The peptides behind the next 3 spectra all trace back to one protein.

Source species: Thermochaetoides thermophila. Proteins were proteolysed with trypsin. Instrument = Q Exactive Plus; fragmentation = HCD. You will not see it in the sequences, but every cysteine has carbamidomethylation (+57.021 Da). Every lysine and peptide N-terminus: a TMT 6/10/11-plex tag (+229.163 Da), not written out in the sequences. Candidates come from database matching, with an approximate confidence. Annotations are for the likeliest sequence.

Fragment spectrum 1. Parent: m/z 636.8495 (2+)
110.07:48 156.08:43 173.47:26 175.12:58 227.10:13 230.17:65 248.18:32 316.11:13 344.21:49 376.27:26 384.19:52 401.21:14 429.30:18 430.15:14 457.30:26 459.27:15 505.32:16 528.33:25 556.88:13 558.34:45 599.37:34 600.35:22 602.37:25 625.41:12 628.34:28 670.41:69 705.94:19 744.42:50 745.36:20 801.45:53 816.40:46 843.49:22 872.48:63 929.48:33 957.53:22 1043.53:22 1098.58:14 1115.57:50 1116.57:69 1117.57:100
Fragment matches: y1 = 175.12 | int(PE) = 227.10 | whole tag = 230.17 | b1 = 344.21 | y3-NH3 = 384.19 | y3 = 401.21 | a2 = 429.30 | b2 = 457.30 | b3 = 528.33 | b4 = 599.37 | p-NH3++ = 628.34 | b5 = 670.41 | y7 = 745.36 | b6 = 801.45 | y8 = 816.40 | b7 = 872.48 | y9 = 929.48 | b9 = 1098.58
Proposed peptides:
1) NLAAAMAPER [confident, 99%]

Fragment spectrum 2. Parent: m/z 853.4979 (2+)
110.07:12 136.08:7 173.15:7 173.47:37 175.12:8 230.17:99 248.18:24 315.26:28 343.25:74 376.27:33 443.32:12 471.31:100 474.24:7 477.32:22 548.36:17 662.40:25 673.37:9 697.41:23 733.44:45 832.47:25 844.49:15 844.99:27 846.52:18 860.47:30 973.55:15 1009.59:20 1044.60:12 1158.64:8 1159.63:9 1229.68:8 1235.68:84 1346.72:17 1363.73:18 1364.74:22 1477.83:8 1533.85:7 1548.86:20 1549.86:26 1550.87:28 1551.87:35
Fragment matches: Y immonium = 136.08 | whole tag = 230.17 | a1 = 315.26 | b1 = 343.25 | y1 = 376.27 | a2 = 443.32 | b2 = 471.31 | y2 = 477.32 | y3 = 548.36 | y4 = 662.40 | y10-H2O++ = 673.37 | b4 = 697.41 | y5 = 733.44 | a5 = 832.47 | p-H2O++ = 844.49 | p-NH3++ = 844.99 | y6 = 846.52 | b5 = 860.47 | b6 = 973.55 | y7 = 1009.59 | b7 = 1044.60 | b8 = 1158.64 | b8 isotope = 1159.63 | b9 = 1229.68 | y9 = 1235.68 | y10-NH3 = 1346.72 | y10 = 1363.73 | y10 isotope = 1364.74
Proposed peptides:
1) IQPEYIANATK [confident, 99%]

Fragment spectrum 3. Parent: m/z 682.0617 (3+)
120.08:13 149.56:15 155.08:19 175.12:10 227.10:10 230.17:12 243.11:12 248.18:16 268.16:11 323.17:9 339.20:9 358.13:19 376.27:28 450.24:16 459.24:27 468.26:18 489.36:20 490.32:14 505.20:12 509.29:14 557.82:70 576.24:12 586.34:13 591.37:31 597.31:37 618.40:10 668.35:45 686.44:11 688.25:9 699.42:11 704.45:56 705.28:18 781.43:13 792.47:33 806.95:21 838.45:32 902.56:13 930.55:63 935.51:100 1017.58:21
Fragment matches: F immonium = 120.08 | int(PE) = 227.10 | whole tag = 230.17 | int(PPQ) = 323.17 | y1 = 376.27 | y2 = 489.36 | b2 = 490.32 | y7++ = 509.29 | y8++ = 557.82 | b3 = 591.37 | y3 = 618.40 | b4-H2O = 686.44 | b4 = 704.45 | y5 = 792.47 | a6 = 902.56 | b6 = 930.55 | y7 = 1017.58
Proposed peptides:
1) FITLPEPPQSSEIK [confident, 99%]

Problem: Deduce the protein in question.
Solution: Uncharacterized protein (CTHT_0055110, G0SBX2, Chaetomium thermophilum).

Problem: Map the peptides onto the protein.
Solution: FITLPEPPQSSEIK (75-88), IQPEYIANATK (112-122), NLAAAMAPER (181-190).

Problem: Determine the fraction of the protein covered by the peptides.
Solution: 35 of 334 residues (10%).